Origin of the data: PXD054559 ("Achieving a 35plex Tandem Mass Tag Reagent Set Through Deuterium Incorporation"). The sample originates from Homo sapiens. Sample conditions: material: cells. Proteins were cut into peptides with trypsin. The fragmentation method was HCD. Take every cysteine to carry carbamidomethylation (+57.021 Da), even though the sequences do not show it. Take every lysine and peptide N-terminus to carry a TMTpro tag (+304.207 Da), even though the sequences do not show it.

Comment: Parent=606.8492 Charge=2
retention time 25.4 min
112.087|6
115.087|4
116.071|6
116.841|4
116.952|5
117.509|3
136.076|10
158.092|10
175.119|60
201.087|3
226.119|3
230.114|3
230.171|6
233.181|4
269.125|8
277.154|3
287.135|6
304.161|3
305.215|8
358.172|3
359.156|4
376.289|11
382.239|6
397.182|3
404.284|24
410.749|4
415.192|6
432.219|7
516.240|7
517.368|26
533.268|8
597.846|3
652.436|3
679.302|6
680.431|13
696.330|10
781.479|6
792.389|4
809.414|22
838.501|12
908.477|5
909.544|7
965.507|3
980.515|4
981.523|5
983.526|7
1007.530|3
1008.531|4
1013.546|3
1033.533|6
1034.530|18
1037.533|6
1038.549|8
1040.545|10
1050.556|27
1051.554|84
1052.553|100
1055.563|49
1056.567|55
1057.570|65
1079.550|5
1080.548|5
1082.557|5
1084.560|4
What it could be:
1. VLYTGAER (high)
Modified residues: only the fixed ones
Elemental formula: C48[13C]7H90N12[15N]2O16
Theoretical neutral mass: 1211.6835 Da
Mass error: +0.3 ppm
Explained intensity: 35%
Cleavages seen: 7 of 7
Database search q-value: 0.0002
Protein: Microprocessor complex subunit DGCR8 (DGCR8, Q8WYQ5)
Protein's organism: Homo sapiens
Measured neutral mass: 1211.684 Da
Fragment ions: y1 175.119 | b2 517.368 | b1 404.284 | y7 809.414 | b3 680.431 | b5 838.501 | a1 376.289 | imm(Y) 136.076 | y1-17 158.092 | y6 696.330 | y5 533.268 | tag ion 305.215 | b6 909.544 | y5-17 516.240 | y4 432.219 | y2-17 287.135 | y4-17 415.192 | imm(R-17) 112.087 | y6-17 679.302 | b4 781.479 | y7-17 792.389 | TGAE internal 359.156 | y3-17 358.172 | TGA internal 230.114 | y2 304.161 | precursor-18^2+ 597.846 | a3 652.436